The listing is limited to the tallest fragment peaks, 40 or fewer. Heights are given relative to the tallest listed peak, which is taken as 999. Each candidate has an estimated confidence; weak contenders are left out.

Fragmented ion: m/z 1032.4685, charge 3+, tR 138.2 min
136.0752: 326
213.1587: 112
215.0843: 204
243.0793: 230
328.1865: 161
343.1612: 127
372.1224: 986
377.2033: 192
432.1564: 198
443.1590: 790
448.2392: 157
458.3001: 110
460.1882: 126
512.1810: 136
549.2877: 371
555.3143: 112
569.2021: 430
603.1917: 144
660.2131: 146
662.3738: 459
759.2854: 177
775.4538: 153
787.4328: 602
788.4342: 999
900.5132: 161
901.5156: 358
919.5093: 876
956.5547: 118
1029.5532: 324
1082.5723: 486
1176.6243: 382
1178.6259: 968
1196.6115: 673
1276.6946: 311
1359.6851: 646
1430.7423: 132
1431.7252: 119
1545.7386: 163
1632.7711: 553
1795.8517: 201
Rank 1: C(pyrocam)VEAC(cam)GVDVLDVYSDAYNYGSILTATEK, moderate
Peak identities: b3 = 372.1224, y9 = 919.5093, b4 = 443.1590, y11 = 1196.6115, y12 = 1359.6851, y15 = 1632.7711, y10 = 1082.5723, y6 = 662.3738, y5 = 549.2877, imm(Y) = 136.0752, b2 = 243.0793, a2 = 215.0843, y16 = 1795.8517, C(cam)GVD internal = 432.1564, y3 = 377.2033, b7 = 759.2854, y14 = 1545.7386, DVL internal = 328.1865, y4 = 448.2392, y7 = 775.4538, b6 = 660.2131, b5 = 603.1917, VEAC(cam) internal = 460.1882, VL internal = 213.1587

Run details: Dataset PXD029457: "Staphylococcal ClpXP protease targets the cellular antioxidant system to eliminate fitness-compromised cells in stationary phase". The analysed material came from Staphylococcus aureus. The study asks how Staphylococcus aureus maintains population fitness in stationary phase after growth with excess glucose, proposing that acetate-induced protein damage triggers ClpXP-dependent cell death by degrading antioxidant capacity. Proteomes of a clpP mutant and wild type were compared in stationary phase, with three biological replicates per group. The enzyme used for digestion was trypsin. The instrument in this experiment was Orbitrap Fusion Lumos.